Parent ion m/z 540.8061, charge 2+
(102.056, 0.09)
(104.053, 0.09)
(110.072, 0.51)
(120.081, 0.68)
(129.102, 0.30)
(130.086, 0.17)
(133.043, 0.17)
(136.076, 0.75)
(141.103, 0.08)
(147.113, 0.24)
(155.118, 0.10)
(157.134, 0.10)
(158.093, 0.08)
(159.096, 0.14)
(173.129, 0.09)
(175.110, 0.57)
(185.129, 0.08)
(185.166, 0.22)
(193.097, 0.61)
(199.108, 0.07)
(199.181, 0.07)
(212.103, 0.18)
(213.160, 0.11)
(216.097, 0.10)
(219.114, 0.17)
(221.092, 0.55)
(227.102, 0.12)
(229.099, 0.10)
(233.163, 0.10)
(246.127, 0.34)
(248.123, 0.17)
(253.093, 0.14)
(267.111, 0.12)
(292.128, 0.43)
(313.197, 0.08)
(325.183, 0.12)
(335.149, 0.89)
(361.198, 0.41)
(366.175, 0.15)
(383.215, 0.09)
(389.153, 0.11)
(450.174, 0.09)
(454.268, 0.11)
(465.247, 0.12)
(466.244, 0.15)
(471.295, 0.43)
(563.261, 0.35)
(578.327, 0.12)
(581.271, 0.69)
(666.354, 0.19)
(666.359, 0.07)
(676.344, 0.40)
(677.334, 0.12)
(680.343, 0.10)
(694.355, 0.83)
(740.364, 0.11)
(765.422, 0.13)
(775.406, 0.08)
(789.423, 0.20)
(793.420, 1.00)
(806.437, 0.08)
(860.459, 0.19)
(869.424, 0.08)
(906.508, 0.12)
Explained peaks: 175.11 (y2 +VG) | 216.10 (b2 +SQ) | 466.24 (b4 +IH) | 581.27 (b5 +D) | 694.36 (b6 +I) | 793.42 (b7 +V) | 906.51 (b8 +L) | 563.26 (b5-H2O) | 676.34 (b6-H2O) | 677.33 (b6-NH3) | 775.41 (b7-H2O) | 666.36 (a6) | 465.25 (HDIV internal) | 110.07 (imm. H)
Possible sequences:
1. SQIHDIVLVG (99%)
Mods: none
Elemental formula: C48H81N13O15
Precursor error: +0.1 ppm
Neutral mass: 1079.598 Da
Termini: one end was not made by the enzyme

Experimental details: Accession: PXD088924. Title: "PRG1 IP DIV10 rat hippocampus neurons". The sample was taken from Rattus norvegicus. Sample conditions: material: primary hippocampal neurons, immunoprecipitate; time: 10 days in vitro. The protease here was trypsin. Instrument: Q Exactive HF-X. Fragments with a clear isotope pattern were recalculated as singly charged ions.